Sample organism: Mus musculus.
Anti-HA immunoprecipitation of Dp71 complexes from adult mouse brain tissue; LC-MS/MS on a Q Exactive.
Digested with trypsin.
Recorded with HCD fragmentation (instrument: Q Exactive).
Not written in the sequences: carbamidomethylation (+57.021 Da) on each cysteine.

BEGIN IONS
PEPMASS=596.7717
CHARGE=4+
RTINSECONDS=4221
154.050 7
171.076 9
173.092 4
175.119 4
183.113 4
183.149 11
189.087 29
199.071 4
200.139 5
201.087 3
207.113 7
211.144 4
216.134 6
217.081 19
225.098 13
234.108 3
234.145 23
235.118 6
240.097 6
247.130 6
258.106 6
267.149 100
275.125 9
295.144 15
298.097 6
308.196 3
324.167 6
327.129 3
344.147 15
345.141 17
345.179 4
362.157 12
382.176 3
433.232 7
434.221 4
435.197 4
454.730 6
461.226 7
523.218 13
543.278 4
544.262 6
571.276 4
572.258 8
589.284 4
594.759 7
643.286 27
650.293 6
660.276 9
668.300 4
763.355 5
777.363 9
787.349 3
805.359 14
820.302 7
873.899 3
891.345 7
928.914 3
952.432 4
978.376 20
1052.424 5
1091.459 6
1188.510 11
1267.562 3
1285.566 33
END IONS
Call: FFSEQVSHHPPISACHCESK 0.99
Mods: only the fixed ones; Molecular formula: C103H150N30O32S2; Error: +4.3 ppm; Backbone bonds with an ion: 11 of 19; Source protein: Oxysterol-binding protein-related protein 6 (Osbpl6, Q8BXR9); Position in protein: 692-711; Protein's organism: Mus musculus; Precursor neutral mass: 2383.058 Da; Order taken from the database: E4-H9, C17-E18, S19-K20
Assigned peaks:
* 173.092 = y3-H2O++
* 183.149 = internal PI-CO
* 189.087 = internal SE-CO
* 199.071 = internal SE-H2O
* 211.144 = internal PI
* 216.134 = y2-H2O
* 217.081 = internal SE
* 225.098 = internal SH
* 234.145 = y2
* 235.118 = internal HP
* 240.097 = internal EQ-H2O
* 247.130 = internal HH-CO
* 258.106 = internal EQ
* 267.149 = a2
* 275.125 = internal HH
* 295.144 = b2
* 298.097 = internal CH
* 308.196 = internal PPI
* 324.167 = internal VSH
* 327.129 = internal SEQ-H2O
* 344.147 = internal SHH-H2O
* 345.141 = internal SEQ
* 345.179 = y3-H2O
* 362.157 = internal SHH
* 382.176 = b3
* 461.226 = internal VSHH
* 523.218 = y4
* 594.759 = y10++
* 643.286 = y11++
* 660.276 = y5
* 668.300 = y17+++
* 820.302 = y6
* 891.345 = y7
* 928.914 = y16-NH3++
* 978.376 = y8
* 1091.459 = y9
* 1188.510 = y10
* 1267.562 = y11-H2O
* 1285.566 = y11